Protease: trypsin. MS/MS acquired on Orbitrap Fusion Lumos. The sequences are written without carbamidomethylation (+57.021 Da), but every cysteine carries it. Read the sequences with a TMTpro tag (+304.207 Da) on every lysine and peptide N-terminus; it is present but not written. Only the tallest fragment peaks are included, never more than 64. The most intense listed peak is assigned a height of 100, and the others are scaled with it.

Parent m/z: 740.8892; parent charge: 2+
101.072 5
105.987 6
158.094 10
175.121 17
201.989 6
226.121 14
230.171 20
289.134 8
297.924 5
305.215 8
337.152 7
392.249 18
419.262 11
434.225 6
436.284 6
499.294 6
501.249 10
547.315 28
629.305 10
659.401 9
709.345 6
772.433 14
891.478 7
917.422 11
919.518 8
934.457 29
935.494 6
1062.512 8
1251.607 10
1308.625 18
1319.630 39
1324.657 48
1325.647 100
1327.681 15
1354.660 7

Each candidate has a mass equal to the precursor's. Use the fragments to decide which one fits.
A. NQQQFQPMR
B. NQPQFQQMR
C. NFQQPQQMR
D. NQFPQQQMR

B
Per candidate, the matched b and y ions number 5 for A, 8 for B, 4 for C and 6 for D.

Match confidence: confident, 99%
Annotation:
imm. Q: 101.072
y1-NH3: 158.094
y1: 175.121
y2-NH3: 289.134
intact tag: 305.215
b1: 419.262
y3: 434.225
internal-QPQF: 501.249
b2: 547.315
internal-PQFQQ: 629.305
y5: 709.345
b4: 772.433
y7-NH3: 917.422
y7: 934.457
y8: 1062.512